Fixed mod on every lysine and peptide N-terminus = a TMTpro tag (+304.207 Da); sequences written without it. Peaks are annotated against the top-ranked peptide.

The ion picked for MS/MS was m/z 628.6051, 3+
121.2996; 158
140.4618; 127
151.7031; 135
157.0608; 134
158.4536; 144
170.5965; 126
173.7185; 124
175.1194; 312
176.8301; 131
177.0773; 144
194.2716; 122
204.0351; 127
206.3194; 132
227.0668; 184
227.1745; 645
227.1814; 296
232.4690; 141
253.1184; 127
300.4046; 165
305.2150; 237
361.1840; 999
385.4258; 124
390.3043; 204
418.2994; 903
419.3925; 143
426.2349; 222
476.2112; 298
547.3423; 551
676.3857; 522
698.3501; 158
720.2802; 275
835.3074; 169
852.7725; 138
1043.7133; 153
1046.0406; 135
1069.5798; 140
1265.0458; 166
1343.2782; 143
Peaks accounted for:
175.1194 → y1 +R
361.1840 → y3 +GE
476.2112 → y4 +D
720.2802 → y6 +DE
835.3074 → y7 +D
418.2994 → b1 +L
547.3423 → b2 +E
676.3857 → b3 +E
390.3043 → a1
305.2150 → intact tag
Interpretation: LEEEDEDDEDGER
Confidence in the match: 0.99
Monoisotopic mass: 1882.7877 Da; Mass error: +3.1 ppm; Cleavages seen: 8 of 12; Order taken from the database: E4-E6, D8-E9, G11-E12

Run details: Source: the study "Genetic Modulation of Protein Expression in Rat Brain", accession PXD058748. The sample derives from Rattus norvegicus. The sample: material: whole brain. The sample was digested using trypsin. Spectra from Orbitrap Fusion, fragmentation method HCD.